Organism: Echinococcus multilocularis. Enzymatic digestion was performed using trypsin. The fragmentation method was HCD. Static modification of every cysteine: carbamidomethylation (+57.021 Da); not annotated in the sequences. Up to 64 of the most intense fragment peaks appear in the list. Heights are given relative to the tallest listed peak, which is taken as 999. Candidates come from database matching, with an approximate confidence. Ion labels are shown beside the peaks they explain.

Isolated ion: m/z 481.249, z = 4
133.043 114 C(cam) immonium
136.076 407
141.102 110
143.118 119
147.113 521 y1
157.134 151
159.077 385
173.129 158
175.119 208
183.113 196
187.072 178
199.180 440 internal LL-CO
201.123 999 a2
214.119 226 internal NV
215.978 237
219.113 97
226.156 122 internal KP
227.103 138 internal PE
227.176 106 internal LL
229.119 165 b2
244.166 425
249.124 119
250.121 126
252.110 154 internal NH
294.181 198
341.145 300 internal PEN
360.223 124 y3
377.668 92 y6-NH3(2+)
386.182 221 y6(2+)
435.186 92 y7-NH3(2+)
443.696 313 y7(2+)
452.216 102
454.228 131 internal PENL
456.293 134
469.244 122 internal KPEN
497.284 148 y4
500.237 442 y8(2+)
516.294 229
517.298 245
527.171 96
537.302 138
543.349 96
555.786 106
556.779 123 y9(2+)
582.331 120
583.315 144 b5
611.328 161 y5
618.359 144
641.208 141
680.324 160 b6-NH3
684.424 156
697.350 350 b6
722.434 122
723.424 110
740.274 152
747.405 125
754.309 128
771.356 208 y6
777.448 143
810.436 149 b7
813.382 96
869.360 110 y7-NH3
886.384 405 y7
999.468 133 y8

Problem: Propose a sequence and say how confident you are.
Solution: DLKPENLLLDCNHNVK, probability 0.99

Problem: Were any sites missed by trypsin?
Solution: No missed sites.

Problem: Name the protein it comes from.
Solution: non-specific serine/threonine protein kinase (EmuJ_000708800, A0A068Y4W9), residues 143 to 158; the same sequence is also encoded elsewhere (other genes: 1).

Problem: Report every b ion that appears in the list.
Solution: b2, b5, b6 and b7.